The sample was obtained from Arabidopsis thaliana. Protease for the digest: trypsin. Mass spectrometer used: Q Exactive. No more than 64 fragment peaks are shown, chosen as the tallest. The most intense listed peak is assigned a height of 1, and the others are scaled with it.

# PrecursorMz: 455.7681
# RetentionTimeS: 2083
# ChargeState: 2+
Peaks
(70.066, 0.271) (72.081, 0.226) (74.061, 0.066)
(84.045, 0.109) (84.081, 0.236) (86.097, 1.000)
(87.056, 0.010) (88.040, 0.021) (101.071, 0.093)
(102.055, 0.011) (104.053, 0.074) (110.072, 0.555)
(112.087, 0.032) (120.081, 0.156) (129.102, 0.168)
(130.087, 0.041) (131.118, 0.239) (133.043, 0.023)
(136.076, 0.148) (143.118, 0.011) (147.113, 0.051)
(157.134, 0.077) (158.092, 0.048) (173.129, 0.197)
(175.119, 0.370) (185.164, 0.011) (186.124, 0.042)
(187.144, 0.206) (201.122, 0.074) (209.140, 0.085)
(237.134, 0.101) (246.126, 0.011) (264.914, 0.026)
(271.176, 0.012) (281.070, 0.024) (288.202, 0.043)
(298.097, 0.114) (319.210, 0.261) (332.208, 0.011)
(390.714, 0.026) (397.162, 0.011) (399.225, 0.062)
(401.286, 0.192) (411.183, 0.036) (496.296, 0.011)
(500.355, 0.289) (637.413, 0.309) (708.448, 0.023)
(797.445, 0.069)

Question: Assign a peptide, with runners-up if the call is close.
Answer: LC[+57.0215]HVLLR
Probability: 99%
Other candidates: none

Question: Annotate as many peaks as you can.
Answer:
m/z 175.119: y1
m/z 288.202: y2
m/z 401.286: y3
m/z 500.355: y4
m/z 637.413: y5
m/z 319.210: y5++
m/z 797.445: y6
m/z 399.225: y6++
m/z 411.183: b3
m/z 158.092: y1-NH3
m/z 271.176: y2-NH3
m/z 390.714: y6-NH3++
m/z 246.126: a2
m/z 209.140: HV-CO internal
m/z 237.134: HV internal
m/z 298.097: C[+57.0215]H internal
m/z 397.162: C[+57.0215]HV internal
m/z 72.081: imm V
m/z 86.097: imm L/I
m/z 110.072: imm H
m/z 112.087: imm R-NH3
m/z 133.043: imm C(cam)

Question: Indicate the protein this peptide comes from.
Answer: RNA helicase (AXX17_At4g38160, A0A178US90), residues 579 to 585; the same sequence is also encoded elsewhere (other genes: 3).

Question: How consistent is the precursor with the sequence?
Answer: The error is -0.2 ppm, given a calculated m/z of 455.7682.